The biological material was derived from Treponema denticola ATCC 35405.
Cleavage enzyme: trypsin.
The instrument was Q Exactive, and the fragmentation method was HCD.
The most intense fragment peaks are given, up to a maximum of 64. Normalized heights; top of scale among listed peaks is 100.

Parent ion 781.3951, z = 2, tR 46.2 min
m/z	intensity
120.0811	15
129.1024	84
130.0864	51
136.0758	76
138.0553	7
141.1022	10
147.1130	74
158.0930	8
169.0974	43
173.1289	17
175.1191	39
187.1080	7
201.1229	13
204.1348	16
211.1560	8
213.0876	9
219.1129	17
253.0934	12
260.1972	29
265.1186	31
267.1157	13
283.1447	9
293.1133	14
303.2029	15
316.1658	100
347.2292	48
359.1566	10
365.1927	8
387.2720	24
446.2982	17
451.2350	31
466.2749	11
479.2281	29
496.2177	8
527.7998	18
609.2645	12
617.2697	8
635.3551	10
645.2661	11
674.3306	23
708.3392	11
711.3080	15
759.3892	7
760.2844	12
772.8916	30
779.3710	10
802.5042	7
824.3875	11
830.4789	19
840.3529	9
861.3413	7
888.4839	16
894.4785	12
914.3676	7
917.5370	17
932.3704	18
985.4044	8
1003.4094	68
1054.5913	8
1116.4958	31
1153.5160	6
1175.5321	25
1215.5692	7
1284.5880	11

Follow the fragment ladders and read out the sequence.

The precursor m/z of 781.3951 at charge 2+ translates to a neutral mass of 1560.776 Da.

y ladder, starting at 19.018 for water plus a proton, read from the C-terminus:
y1 147.1130: +128.0952 = K
y2 260.1972: +113.0842 = L/I
y3 347.2292: +87.0320 = S
y4 446.2982: +99.0690 = V
y ion 802.5042: +356.2060 = an unresolved gap
y ion 917.5370: +115.0328 = D
y ion 1054.5913: +137.0543 = H
Gap from the last y ion to MH+: 507.19 = an unresolved gap

Series: b; read from: N-terminus; start: a proton (1.007):
b2 293.1133: +292.1060 = a gap that may be E + Y (this step gives no order)
b ion 645.2661: +352.1528 = an unresolved gap
b ion 760.2844: +115.0183 = D
b ion 861.3413: +101.0569 = T
b ion 932.3704: +71.0291 = A
b ion 1003.4094: +71.0390 = A
b ion 1116.4958: +113.0864 = L/I
b ion 1215.5692: +99.0734 = V
Gap between the last b ion and the whole peptide (MH+, less water): 328.20 = an unresolved gap

The complement of y 1054.5913 lies 215.09 from b 293.1133: a gap that may be N + T, or Q + S (this step gives no order)

What the steps support is <292.1060><215.09>HDTAALVSLK; they leave the rest open. Leu and Ile weigh the same, so both are written L.

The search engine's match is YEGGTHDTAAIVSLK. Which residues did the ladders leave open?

292.1060 Da is YE, whose residues add up to 292.106.
215.09 Da is GGT, whose residues add up to 215.091.
The whole peptide comes to 1560.778 Da, against 1560.776 measured.

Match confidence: secure, 99%
Interpreted peaks: 129.1024 -> y(1)-18 | 130.0864 -> y(1)-17 | 136.0758 -> immonium Y | 147.1130 -> y(1) | 169.0974 -> internal VS-18 | 173.1289 -> internal SL-28 | 187.1080 -> internal VS | 201.1229 -> internal SL | 253.0934 -> internal HD | 260.1972 -> y(2) | 265.1186 -> a(2) | 293.1133 -> b(2) | 347.2292 -> y(3) | 359.1566 -> internal DTAA | 446.2982 -> y(4) | 527.7998 -> y(10)^2 | 617.2697 -> a(6) | 645.2661 -> b(6) | 708.3392 -> b(14)^2 | 760.2844 -> b(7) | 772.8916 -> precursor-17^2 | 802.5042 -> y(8) | 861.3413 -> b(8) | 914.3676 -> b(9)-18 | 917.5370 -> y(9) | 932.3704 -> b(9) | 985.4044 -> b(10)-18 | 1003.4094 -> b(10) | 1054.5913 -> y(10) | 1116.4958 -> b(11) | 1215.5692 -> b(12) | 1284.5880 -> b(13)-18